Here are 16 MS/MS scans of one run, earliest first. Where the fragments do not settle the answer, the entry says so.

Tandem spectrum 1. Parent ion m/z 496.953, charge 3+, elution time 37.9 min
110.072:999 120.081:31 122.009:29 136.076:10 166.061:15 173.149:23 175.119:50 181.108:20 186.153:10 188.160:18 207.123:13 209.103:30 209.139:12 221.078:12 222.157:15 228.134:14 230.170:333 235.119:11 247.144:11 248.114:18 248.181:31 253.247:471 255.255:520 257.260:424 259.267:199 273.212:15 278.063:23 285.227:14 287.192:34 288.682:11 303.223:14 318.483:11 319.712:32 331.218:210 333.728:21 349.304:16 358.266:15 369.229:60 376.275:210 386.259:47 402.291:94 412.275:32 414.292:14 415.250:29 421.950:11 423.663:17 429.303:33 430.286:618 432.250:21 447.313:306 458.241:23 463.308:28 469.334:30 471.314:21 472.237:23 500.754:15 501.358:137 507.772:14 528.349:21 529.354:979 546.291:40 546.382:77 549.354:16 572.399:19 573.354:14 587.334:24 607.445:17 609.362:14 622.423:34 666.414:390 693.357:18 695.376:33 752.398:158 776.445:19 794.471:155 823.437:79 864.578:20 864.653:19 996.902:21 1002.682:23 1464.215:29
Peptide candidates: {"[+229.1629]-TVVHAGC[+45.9877]VAK[+229.1629]": "90%"}
Ion assignments:
y1 376.275
y2 447.313
y3 546.382
y4 695.376
y5 752.398
y6 823.437
b1 331.218
b2 430.286
b3 529.354
b4 666.414
b5^2 369.229
b6 794.471
b7^2 472.237
y1-18 358.266
y2-18 429.303
b2-18 412.275
a1 303.223
a2 402.291
a3 501.358
int HA-28 181.108
int HA 209.103
int AGC[+45.9877] 278.063
imm. H 110.072
tag ion 230.170

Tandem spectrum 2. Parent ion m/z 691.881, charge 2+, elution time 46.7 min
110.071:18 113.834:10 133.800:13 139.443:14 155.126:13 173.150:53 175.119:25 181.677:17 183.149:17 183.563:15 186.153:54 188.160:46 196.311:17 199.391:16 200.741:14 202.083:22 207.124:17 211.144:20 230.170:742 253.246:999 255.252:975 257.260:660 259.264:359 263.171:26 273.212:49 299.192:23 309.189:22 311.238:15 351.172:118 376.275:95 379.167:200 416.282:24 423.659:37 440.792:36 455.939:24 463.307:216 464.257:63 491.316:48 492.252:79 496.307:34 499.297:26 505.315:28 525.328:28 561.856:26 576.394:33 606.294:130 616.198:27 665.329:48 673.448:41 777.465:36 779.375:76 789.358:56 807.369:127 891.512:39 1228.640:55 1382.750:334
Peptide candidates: {"[+229.1629]-C[+45.9877]LNSNISK[+229.1629]": "85%", "none of these": "15%"}
Ion assignments:
y1 376.275
y2 463.307
y3 576.394
y5 777.465
y6 891.512
b1 379.167
b2 492.252
b3 606.294
b5 807.369
b5-18 789.358
a1 351.172
a2 464.257
a5 779.375
parent 1382.750
tag ion 230.170

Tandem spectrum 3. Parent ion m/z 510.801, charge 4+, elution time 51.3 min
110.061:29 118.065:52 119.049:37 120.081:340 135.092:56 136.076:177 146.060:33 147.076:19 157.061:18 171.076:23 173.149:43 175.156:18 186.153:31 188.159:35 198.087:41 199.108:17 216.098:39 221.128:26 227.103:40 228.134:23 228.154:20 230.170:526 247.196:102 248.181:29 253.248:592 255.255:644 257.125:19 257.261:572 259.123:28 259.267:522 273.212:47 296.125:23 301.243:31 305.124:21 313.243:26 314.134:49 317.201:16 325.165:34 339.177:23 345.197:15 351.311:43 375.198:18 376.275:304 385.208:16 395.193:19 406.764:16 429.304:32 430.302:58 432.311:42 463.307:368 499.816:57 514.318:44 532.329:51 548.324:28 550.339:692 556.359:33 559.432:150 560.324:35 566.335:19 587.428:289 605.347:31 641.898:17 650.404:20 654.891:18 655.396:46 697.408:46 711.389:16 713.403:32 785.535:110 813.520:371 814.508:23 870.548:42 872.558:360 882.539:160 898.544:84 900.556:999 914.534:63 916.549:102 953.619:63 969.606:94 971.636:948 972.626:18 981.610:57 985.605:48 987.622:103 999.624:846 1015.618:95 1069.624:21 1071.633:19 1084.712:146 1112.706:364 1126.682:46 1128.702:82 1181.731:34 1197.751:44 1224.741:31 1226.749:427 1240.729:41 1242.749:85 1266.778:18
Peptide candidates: unidentified

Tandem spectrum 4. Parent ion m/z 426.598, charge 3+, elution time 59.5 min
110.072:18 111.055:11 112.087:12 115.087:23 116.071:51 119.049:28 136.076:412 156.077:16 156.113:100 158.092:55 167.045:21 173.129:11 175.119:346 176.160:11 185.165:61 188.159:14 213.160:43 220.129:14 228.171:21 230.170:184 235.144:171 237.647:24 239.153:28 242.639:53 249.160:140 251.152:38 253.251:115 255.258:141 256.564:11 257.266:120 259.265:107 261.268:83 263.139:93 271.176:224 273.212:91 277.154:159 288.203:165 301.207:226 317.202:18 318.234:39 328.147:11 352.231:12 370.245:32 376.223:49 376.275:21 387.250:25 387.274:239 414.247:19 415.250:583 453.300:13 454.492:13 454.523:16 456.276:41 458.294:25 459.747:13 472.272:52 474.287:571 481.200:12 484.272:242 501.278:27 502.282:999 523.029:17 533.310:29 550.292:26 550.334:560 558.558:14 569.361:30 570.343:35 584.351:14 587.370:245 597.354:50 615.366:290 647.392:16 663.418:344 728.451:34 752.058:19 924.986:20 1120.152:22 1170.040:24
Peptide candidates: {"(tmt)-ANSLLYVIR": "99%"}
Modified residues: a TMT 6/10/11-plex tag on the N-terminus
Elemental formula: C56[13C]4H101N14[15N]O15
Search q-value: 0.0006
Ion assignments:
y1 175.119
y2 288.203
y3 387.274
y4 550.334
y5 663.418
b1 301.207
b2 415.250
b3 502.282
b4 615.366
b5 728.451
y1-17 158.092
y2-17 271.176
y3-17 370.245
y4-17 533.310
b3-18 484.272
b4-18 597.354
a1 273.212
a3 474.287
a4 587.370
int VI-28 185.165
int VI 213.160
int YV-28 235.144
int LY-28 249.160
int YV 263.139
int LY 277.154
int LYV 376.223
imm. R-17 112.087
imm. Y 136.076
tag ion 230.170

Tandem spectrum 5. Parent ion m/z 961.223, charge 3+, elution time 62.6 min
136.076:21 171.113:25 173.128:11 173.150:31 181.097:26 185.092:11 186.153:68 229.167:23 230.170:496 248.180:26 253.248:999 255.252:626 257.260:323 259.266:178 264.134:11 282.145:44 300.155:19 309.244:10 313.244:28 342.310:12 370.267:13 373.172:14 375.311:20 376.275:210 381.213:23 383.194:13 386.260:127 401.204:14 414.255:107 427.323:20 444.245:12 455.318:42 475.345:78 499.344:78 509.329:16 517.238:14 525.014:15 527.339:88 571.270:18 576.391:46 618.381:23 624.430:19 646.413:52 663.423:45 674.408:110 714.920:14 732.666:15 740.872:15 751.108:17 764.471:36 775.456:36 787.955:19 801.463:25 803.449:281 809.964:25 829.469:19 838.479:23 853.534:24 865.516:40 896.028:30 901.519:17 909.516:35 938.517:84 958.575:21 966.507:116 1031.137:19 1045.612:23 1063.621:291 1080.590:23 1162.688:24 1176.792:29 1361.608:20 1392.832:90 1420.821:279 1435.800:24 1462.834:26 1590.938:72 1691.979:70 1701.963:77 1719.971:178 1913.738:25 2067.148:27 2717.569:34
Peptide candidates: {"(tmt)-PSLFEYPK(tmt)PTTVPTTTSTVK(tmt)": "99%"}
Modified residues: a TMT 6/10/11-plex tag on the N-terminus, a TMT 6/10/11-plex tag on K8 and a TMT 6/10/11-plex tag on K20
Elemental formula: C125[13C]12H220N25[15N]3O38
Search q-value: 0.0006
Ion assignments:
y1 376.275
y2 475.345
y3 576.391
y4 663.423
y5 764.471
y6 865.516
y8 1063.621
y9 1162.688
y14^2 958.575
b2 414.255
b3 527.339
b4 674.408
b5 803.449
b6 966.507
b8 1420.821
b10^2 809.964
b11 1719.971
y8-18 1045.612
b3-18 509.329
b11-18 1701.963
a2 386.260
a3 499.344
a4 646.413
a5 775.456
a6 938.517
a8 1392.832
a11 1691.979
int PTT-18 282.145
int PTT 300.155
int PTTT 401.204
int YPK(tmt) 618.381
int PK(tmt)PTTV 853.534
imm. Y 136.076
tag ion 230.170

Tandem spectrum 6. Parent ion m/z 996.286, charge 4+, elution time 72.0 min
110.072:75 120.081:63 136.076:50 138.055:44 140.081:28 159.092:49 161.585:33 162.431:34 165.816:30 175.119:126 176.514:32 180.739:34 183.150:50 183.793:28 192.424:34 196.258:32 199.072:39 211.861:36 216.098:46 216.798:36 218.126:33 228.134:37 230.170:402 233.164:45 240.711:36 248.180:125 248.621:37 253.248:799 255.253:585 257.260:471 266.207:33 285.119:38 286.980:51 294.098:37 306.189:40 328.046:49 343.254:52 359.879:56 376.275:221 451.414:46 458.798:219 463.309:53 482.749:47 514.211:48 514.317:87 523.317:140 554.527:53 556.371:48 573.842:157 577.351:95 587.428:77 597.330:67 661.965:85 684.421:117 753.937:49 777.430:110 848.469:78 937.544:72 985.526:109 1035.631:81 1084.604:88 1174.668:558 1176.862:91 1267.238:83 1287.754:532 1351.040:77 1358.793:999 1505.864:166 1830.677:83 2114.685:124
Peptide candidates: {"(tmt)-K(tmt)LTDEEIAFISQSATNYTNLAQVHAAENSK(tmt) selected as M+1": "75%", "(tmt)-K(tmt)LTDEEIAFISQSATN(deam)YTNLAQVHAAENSK(tmt)": "5%", "(tmt)-K(tmt)LTDEEIAFISQSATNYTN(deam)LAQVHAAENSK(tmt)": "5%", "none of these": "15%"}
A deamidated peptide is hard to tell from a heavier isotope of the unmodified one.
Ion assignments (top candidate):
y1 376.275
y2 463.309
y3 577.351
y5 777.430
y6 848.469
y7 985.526
y8 1084.604
b1 587.428
b4^2 458.798
b5^2 523.317
b6 1174.668
b7 1287.754
b8 1358.793
b9 1505.864
b5-18^2 514.317
int SQ 216.098
int NL 228.134
imm. H 110.072
imm. F 120.081
imm. Y 136.076
tag ion 230.170

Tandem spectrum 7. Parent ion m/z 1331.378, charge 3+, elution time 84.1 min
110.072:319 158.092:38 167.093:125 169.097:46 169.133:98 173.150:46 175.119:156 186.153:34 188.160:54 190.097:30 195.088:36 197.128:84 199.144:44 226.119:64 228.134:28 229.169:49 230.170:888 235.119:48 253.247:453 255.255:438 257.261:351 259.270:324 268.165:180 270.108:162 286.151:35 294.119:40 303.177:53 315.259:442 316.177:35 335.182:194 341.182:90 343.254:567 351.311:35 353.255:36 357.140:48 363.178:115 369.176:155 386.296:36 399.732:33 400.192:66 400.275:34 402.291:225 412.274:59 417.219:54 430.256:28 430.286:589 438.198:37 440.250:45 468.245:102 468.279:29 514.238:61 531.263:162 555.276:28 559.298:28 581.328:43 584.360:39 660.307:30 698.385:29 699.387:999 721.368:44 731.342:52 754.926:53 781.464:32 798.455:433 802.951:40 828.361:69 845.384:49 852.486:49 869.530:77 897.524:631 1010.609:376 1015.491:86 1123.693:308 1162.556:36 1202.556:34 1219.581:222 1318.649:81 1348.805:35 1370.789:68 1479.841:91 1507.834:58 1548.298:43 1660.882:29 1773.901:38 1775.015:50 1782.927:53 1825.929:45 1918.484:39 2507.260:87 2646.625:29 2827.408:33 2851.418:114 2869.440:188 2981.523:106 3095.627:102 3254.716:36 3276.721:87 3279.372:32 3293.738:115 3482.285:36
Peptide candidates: no confident match

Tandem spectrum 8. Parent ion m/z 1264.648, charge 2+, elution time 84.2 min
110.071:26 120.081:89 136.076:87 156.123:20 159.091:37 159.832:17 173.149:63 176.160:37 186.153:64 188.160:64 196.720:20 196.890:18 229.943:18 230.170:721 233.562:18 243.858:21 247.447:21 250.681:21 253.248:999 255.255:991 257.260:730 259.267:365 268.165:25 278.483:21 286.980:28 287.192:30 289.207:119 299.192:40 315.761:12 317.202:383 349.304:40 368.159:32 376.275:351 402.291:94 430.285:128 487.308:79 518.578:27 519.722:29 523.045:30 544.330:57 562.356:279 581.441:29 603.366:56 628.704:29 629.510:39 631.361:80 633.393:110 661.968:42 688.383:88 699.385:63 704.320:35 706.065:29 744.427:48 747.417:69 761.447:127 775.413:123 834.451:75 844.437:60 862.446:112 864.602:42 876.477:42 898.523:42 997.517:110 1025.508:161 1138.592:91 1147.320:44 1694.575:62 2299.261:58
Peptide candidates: {"(tmt)-SIGGSGSSYLYGFFDQAWK(tmt)": "99%"}
Modified residues: a TMT 6/10/11-plex tag on the N-terminus and a TMT 6/10/11-plex tag on K19
Elemental formula: C113[13C]8H172N24[15N]2O33
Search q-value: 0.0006
Ion assignments:
y1 376.275
y2 562.356
y3 633.393
y4 761.447
y5 876.477
b1 317.202
b2 430.285
b3 487.308
b4 544.330
b5 631.361
b6 688.383
b7 775.413
b8 862.446
b9 1025.508
b10 1138.592
y4-17 744.427
b8-18 844.437
a1 289.207
a2 402.291
a5 603.366
a7 747.417
a8 834.451
a9 997.517
int YGF 368.159
imm. F 120.081
imm. Y 136.076
imm. W 159.091
tag ion 230.170

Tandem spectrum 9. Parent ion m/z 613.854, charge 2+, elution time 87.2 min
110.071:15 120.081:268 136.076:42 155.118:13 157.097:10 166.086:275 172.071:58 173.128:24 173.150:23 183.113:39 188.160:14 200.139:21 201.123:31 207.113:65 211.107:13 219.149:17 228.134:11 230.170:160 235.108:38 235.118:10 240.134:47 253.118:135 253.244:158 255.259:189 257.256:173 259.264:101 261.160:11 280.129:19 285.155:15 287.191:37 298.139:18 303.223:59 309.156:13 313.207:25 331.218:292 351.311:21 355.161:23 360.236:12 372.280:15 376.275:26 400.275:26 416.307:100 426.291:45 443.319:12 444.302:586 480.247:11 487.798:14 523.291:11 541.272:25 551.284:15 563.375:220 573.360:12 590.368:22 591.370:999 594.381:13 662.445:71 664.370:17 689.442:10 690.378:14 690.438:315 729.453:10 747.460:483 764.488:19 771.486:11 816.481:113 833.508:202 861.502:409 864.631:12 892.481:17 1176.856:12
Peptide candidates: {"(tmt)-TLFVGNLSF": "99%"}
Modified residues: a TMT 6/10/11-plex tag on the N-terminus
Elemental formula: C56[13C]4H92N11[15N]O15
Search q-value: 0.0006
Ion assignments:
y1 166.086
y2 253.118
y4 480.247
b1 331.218
b2 444.302
b3 591.370
b4 690.438
b5 747.460
b6 861.502
y2-18 235.108
b2-18 426.291
b3-18 573.360
b5-18 729.453
a1 303.223
a2 416.307
a3 563.375
a4 662.445
a6 833.508
int VG 157.097
int GN 172.071
int LS-28 173.128
int LS-18 183.113
int NL-28 200.139
int LS 201.123
int NL 228.134
int LF 261.160
int GNL 285.155
imm. F 120.081
tag ion 230.170

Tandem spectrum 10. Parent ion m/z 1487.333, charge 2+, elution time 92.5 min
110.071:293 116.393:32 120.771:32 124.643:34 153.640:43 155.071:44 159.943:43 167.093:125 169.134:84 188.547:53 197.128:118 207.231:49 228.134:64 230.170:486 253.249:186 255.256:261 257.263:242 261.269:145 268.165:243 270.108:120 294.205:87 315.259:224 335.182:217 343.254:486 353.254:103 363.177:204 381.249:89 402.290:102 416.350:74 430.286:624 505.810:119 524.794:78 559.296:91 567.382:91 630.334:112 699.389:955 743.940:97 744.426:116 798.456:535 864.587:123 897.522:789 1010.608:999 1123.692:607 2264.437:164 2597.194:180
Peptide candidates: {"(tmt)-LSPGDVVIIPAGHPVAISASSNLNLVGF": "90%"}
Modified residues: a TMT 6/10/11-plex tag on the N-terminus
Elemental formula: C133[13C]4H222N33[15N]O39
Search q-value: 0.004
Ion assignments:
b1 343.254
b2 430.286
b5 699.389
b6 798.456
b7 897.522
b8 1010.608
b9 1123.692
a1 315.259
a2 402.290
int PV-28 169.134
int PV 197.128
int NL 228.134
int PVA 268.165
int PGD 270.108
int PAGH 363.177
int PVAI 381.249
int PAGHPV 559.296
imm. H 110.071
tag ion 230.170

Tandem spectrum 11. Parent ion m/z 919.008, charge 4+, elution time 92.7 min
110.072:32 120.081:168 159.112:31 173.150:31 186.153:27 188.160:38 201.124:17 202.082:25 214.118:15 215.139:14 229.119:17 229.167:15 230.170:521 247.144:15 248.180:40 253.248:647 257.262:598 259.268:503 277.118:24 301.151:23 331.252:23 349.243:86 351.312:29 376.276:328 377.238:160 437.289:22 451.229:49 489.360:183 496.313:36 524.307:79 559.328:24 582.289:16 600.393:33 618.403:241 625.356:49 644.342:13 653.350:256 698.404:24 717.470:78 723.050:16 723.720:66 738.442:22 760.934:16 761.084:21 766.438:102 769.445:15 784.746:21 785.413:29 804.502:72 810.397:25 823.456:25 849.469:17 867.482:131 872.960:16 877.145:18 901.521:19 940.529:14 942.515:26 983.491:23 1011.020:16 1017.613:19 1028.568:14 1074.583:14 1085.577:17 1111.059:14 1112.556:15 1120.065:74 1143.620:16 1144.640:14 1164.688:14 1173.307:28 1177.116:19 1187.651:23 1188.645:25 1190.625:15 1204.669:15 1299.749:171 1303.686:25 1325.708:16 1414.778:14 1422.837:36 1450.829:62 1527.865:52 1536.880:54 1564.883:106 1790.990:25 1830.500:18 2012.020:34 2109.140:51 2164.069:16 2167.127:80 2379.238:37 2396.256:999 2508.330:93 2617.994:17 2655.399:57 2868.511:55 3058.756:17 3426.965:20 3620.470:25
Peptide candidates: {"(tmt)-FFEITPEK(tmt)NPQLQDLDIFVNSVEIK(tmt), carrying a sodium ion in place of a proton (+21.982 Da) at an undetermined site": "90%"}
Ion assignments:
y1 376.276
y2 489.360
y3 618.403
y4 717.470
y5 804.502
y7 1017.613
y8 1164.688
y10 1414.778
y11 1527.865
y14^2 942.515
y16 2109.140
b1 377.238
b2 524.307
b3 653.350
b4 766.438
b5 867.482
b8 1450.829
b9 1564.883
b16 2396.256
y3-18 600.393
y6-17 901.521
b5-18 849.469
b16-17 2379.238
a1 349.243
a2 496.313
a3 625.356
a4 738.442
a8 1422.837
a9 1536.880
int DL-28 201.124
int NS 202.082
int VN 214.118
int IT 215.139
int DL 229.119
int FV 247.144
int FE 277.118
int VNS 301.151
int PQLQD 582.289
int PEK(tmt)N 698.404
imm. F 120.081
tag ion 230.170

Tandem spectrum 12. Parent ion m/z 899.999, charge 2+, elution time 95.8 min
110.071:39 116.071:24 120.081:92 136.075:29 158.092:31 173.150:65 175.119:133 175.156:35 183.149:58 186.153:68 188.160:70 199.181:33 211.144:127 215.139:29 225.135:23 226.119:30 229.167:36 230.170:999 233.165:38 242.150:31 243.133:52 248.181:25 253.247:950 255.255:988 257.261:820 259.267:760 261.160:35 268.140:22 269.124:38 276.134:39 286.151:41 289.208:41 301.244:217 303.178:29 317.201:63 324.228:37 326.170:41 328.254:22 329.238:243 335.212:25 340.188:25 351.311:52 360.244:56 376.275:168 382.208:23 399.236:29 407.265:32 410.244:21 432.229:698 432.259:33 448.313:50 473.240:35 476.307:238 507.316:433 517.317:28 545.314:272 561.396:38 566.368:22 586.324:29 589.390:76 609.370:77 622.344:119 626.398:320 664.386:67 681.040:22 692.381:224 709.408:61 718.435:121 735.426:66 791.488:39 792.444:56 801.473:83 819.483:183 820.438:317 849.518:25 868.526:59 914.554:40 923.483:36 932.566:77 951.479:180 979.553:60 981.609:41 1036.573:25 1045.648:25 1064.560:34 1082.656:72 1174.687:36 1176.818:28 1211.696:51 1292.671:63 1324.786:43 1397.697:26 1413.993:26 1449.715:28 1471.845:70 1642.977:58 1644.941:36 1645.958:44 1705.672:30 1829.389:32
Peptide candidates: {"(tmt)-SDLFQMLLDMK(tmt)": "99%"}
Modified residues: a TMT 6/10/11-plex tag on the N-terminus and a TMT 6/10/11-plex tag on K11
Elemental formula: C75[13C]8H137N15[15N]2O22S2
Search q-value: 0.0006
Ion assignments:
y1 376.275
y2 507.316
y3 622.344
y4 735.426
y6 979.553
b1 317.201
b2 432.229
b3 545.314
b4 692.381
b5 820.438
b6 951.479
b7 1064.560
b9 1292.671
a1 289.208
a3 517.317
a4 664.386
a5 792.444
a6 923.483
a7 1036.573
int MLLD 473.240
imm. F 120.081
tag ion 230.170

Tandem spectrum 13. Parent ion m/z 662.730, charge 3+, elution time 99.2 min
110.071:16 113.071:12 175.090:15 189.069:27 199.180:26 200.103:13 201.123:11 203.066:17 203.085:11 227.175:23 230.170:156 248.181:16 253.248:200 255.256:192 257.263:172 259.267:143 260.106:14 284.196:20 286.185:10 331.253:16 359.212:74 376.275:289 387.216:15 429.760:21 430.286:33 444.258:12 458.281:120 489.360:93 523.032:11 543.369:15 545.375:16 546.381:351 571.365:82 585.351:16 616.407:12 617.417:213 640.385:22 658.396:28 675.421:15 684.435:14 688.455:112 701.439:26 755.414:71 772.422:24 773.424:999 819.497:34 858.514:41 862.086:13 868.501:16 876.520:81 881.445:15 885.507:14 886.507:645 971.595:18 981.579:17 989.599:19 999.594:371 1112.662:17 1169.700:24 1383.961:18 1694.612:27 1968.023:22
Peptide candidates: unassigned

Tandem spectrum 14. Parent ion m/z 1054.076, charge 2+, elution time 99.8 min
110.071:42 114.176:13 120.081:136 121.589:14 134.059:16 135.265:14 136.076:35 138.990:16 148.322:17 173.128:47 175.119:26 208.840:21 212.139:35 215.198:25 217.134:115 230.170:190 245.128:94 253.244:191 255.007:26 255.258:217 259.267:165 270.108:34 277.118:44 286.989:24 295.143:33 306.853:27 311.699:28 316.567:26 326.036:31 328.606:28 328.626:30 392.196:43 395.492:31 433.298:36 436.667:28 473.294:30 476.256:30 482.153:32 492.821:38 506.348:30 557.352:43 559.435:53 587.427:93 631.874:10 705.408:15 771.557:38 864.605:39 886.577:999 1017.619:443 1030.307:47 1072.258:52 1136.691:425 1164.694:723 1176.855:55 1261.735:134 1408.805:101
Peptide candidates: {"(tmt)-K(tmt)IADMFPFFEGTVF": "95%"}
Modified residues: a TMT 6/10/11-plex tag on the N-terminus and a TMT 6/10/11-plex tag on K1
Elemental formula: C97[13C]8H153N17[15N]2O24S
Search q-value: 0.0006
Ion assignments:
b1 587.427
b3 771.557
b4 886.577
b5 1017.619
b6 1164.694
b7 1261.735
b8 1408.805
a1 559.435
a6 1136.691
int FP-28 217.134
int FP 245.128
int FE 277.118
int FF 295.143
int FPF 392.196
imm. F 120.081
tag ion 230.170

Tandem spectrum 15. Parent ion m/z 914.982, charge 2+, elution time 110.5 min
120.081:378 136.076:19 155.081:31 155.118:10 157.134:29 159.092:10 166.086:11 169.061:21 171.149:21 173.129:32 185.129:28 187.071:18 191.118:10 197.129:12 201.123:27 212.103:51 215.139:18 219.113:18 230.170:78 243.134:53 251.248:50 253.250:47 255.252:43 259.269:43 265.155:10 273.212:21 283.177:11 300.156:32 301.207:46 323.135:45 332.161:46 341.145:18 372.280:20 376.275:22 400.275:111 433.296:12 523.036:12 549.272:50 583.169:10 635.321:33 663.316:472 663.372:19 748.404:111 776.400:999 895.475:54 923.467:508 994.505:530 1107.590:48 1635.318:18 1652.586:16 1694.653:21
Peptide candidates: {"[+229.1629]-AVC[+45.9877]NLFALEGATVVF": "90%"}
Ion assignments:
y1 166.086
y2 265.155
b1 301.207
b2 400.275
b3 549.272
b4 663.316
b5 776.400
b6 923.467
b7 994.505
b8 1107.590
a1 273.212
a2 372.280
a4 635.321
a5 748.404
a6 895.475
int AL-28 157.134
int EG-18 169.061
int TV-28 173.129
int AL 185.129
int EG 187.071
int FA-28 191.118
int TV 201.123
int LE-28 215.139
int FA 219.113
int LE 243.134
int LEG 300.156
imm. F 120.081
tag ion 230.170

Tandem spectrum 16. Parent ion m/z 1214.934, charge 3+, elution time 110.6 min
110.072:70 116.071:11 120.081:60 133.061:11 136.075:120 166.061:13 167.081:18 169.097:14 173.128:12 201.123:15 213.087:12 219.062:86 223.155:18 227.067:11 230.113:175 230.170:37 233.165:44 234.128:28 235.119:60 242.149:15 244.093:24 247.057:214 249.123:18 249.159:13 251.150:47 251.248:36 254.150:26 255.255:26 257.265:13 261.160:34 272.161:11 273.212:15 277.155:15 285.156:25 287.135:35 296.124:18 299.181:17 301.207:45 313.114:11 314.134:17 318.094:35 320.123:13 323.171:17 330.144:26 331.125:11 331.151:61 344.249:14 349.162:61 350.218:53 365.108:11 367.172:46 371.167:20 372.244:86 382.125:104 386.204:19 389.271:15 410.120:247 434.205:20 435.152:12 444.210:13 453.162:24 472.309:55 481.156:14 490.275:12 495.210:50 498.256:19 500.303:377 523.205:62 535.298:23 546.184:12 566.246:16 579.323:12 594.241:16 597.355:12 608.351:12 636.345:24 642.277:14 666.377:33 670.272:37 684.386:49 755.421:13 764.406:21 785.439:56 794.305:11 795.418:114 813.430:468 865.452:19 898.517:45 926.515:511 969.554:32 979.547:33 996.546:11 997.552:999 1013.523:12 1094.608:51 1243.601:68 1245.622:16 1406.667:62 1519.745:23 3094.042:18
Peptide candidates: {"[+229.1629]-AAQPSEIAPC[+45.9877]YLFLASLQDSSYFTGQVLHPN": "90%"}
Ion assignments:
y1 133.061
y2 230.113
y3 367.172
y5 579.323
y7 764.406
y8 865.452
b1 301.207
b2 372.244
b3 500.303
b4 597.355
b5 684.386
b6 813.430
b7 926.515
b8 997.552
b9 1094.608
b10 1243.601
b11 1406.667
b12 1519.745
y2-17 213.087
y3-18 349.162
y9-17^2 498.256
b5-18 666.377
b6-18 795.418
b8-18 979.547
a1 273.212
a2 344.249
a3 472.309
a6 785.439
a7 898.517
a8 969.554
int AP 169.097
int SL-28 173.128
int SL 201.123
int PC[+45.9877]-28 219.062
int LH-28 223.155
int LF-28 233.165
int HP 235.119
int LQ 242.149
int QD 244.093
int PC[+45.9877] 247.057
int FT 249.123
int YL-28 249.159
int LH 251.150
int LAS-18 254.150
int LF 261.160
int LAS 272.161
int YL 277.155
int GQV 285.156
int TGQ 287.135
int PSE-18 296.124
int QDS-18 313.114
int PSE 314.134
int APC[+45.9877] 318.094
int QDS 331.125
int VLH 350.218
int TGQV 386.204
int PC[+45.9877]Y 410.120
int FTGQ 434.205
int SLQD 444.210
int DSSY 453.162
int APC[+45.9877]Y 481.156
int PC[+45.9877]YL 523.205
int PC[+45.9877]YLF 670.272
imm. H 110.072
imm. F 120.081
imm. Y 136.075
tag ion 230.170

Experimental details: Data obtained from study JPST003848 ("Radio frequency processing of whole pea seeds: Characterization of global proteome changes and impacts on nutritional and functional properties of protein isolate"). The material is from Lathyrus oleraceus subsp. oleraceus. Digestion enzyme: trypsin. The data come from Q Exactive.